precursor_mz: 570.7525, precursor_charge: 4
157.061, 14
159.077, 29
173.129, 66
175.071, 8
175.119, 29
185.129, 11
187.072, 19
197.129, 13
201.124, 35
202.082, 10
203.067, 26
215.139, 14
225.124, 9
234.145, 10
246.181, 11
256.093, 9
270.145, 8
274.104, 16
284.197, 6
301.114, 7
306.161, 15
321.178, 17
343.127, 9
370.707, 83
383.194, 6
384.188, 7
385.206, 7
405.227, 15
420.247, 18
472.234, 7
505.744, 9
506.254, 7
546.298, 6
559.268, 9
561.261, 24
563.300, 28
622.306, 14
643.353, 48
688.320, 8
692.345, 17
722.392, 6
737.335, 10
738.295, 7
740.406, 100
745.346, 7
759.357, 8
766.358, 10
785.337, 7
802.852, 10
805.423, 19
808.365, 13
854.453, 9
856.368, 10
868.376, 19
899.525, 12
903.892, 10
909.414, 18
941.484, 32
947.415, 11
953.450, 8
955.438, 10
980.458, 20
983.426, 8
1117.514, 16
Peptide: LSDASAMDEDKHATADSDVSSK
Confidence in the match: 0.99
Other candidates: none in contention
Formula: C90H146N26O41S; Precursor mass error: -2.2 ppm; Cleavages seen: 15 of 21; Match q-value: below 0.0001; Measured neutral mass: 2278.981 Da; Residues whose order the peaks leave open: L1-S2, D3-A4, E9-K11, S17-D18, S21-K22
Annotation: 173.129 (a_2), 201.124 (b_2), 234.145 (y_2), 256.093 (internal SDA-H2O), 274.104 (internal SDA), 321.178 (y_3), 420.247 (y_4), 559.268 (y_11 2+), 622.306 (y_6), 737.335 (y_7), 745.346 (y_14 2+), 802.852 (y_15 2+), 808.365 (y_8), 868.376 (y_16 2+), 903.892 (y_17 2+), 909.414 (y_9), 947.415 (y_18 2+), 980.458 (y_10), 1117.514 (y_11)
Probably mixed in: SISNPPGSNLR/2 at m/z 571.30, with 175.119 (y_1), 546.298 (y_5), 643.353 (y_6), 740.406 (y_7), 854.453 (y_8), 941.484 (y_9)

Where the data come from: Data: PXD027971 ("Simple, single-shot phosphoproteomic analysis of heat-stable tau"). Species listed for the study: Macaca mulatta and Rattus norvegicus. Recorded for this sample: material: dorsolateral prefrontal cortex; time: 25.3 years of age; age group: aged; extract: heat-stable fraction, total lysate (unenriched). The sample was digested using trypsin. Data were collected on Q Exactive.